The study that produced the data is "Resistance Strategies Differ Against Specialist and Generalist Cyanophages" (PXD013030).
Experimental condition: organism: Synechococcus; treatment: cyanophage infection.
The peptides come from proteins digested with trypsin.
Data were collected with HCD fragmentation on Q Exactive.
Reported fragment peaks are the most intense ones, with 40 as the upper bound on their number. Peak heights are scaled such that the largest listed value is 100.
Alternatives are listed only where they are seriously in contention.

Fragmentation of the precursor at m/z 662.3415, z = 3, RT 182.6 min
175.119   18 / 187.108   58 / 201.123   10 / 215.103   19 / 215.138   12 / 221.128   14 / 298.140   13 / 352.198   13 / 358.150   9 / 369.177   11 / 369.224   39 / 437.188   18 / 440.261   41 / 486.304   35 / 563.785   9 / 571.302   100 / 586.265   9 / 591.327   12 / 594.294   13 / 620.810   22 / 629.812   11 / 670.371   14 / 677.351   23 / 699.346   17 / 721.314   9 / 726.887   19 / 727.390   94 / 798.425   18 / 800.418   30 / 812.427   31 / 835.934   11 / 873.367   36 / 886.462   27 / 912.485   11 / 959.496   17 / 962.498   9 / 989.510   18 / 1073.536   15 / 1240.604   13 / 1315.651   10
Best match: YGHLDLLFNNAGVMAPPR [confident]
Chemical formula: C90H137N25O24S | Calculated mass: 1983.9989 Da | Explained intensity: 56% | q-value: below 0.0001 | Residues the ladder does not order: Y1-H3, L4-D5
Assigned peaks:
175.12: y1
352.20: y3-NH3
358.15: b3
369.22: y3
440.26: y4
571.30: y5
586.27: b5
594.29: b10²⁺
620.81: b11-H2O²⁺
629.81: b11²⁺
670.37: y6
699.35: b6
727.39: y7
798.43: y8
812.43: b7
959.50: b8
1073.54: b9
1240.60: b11-H2O
1315.65: b12